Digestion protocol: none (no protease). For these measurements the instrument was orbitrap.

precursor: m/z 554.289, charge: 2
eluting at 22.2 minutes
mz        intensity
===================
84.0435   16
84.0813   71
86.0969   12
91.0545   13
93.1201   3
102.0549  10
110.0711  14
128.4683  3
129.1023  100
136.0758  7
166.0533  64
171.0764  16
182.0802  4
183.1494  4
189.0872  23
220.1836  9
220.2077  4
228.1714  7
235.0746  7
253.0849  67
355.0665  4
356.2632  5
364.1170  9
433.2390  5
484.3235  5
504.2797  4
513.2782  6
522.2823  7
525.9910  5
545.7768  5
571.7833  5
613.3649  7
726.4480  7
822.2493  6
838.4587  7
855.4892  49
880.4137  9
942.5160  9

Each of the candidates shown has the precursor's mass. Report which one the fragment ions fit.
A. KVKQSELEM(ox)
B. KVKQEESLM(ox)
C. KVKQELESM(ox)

C, namely KVKQELESM(ox).

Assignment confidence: 0.99
Explained peaks: 166.0533 -> y1 +M(ox), 253.0849 -> y2 +S, 880.4137 -> y7, 228.1714 -> b2 +KV, 356.2632 -> b3 +K, 484.3235 -> b4 +Q, 613.3649 -> b5 +E, 726.4480 -> b6 +L, 855.4892 -> b7 +E, 942.5160 -> b8 +S, 189.0872 -> y2-CH4SO, 235.0746 -> y2-H2O, 364.1170 -> y3-H2O, 838.4587 -> b7-NH3, 545.7768 -> parent-NH3++, 84.0435 -> immonium E-H2O, 84.0813 -> immonium K-NH3, 86.0969 -> immonium L/I, 102.0549 -> immonium E